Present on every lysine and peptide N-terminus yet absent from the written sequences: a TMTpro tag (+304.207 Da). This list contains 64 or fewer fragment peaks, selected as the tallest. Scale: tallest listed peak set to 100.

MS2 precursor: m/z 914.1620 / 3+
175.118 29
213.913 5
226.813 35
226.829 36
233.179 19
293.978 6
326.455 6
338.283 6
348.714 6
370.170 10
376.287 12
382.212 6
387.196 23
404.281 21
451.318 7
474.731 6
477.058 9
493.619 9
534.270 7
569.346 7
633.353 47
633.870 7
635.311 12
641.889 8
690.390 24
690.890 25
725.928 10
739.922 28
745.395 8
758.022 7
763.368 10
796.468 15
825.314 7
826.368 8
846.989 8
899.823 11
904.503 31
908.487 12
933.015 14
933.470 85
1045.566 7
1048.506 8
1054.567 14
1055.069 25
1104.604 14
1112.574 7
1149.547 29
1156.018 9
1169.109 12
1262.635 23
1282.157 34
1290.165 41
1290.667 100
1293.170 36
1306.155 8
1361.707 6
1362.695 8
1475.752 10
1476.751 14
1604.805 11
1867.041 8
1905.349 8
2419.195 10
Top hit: VNDAKENVLTDGIQTFPDR
Estimated confidence: very high, 99%
Other contenders: none in contention
Modified residues: only the fixed ones
Elemental formula: C107[13C]14H196N28[15N]4O39
Error: -1.7 ppm
Intensity explained: 53%
Cleavages seen: 15 of 18
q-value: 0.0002
Neutral mass: 2739.464 Da
Order taken from the database: N2-D3, A4-K5, P17-D18
Matched peaks: 933.470 = y8+, 633.353 = b3+, 904.503 = b11++, 1149.547 = y10+, 175.118 = y1+, 739.922 = b8++, 690.890 = b7++ isotope, 1055.069 = y16++ isotope, 690.390 = b7++, 387.196 = y3+, 1262.635 = y11+, 404.281 = b1+, 796.468 = b9++, 933.015 = b12++, 1476.751 = y13+ isotope, 1054.567 = y16++, 635.311 = y5+, 1169.109 = y18++, 908.487 = prec-NH3+++, 376.287 = a1+, 1604.805 = y14+, 1475.752 = y13+, 370.170 = y3-NH3+, 763.368 = y6+, 846.989 = b10++, 1048.506 = y9+, 534.270 = y4+, 1045.566 = y16-H2O++, 1361.707 = y12+

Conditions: Protease for the digest: trypsin. The mass spectrometer was Orbitrap Fusion Lumos.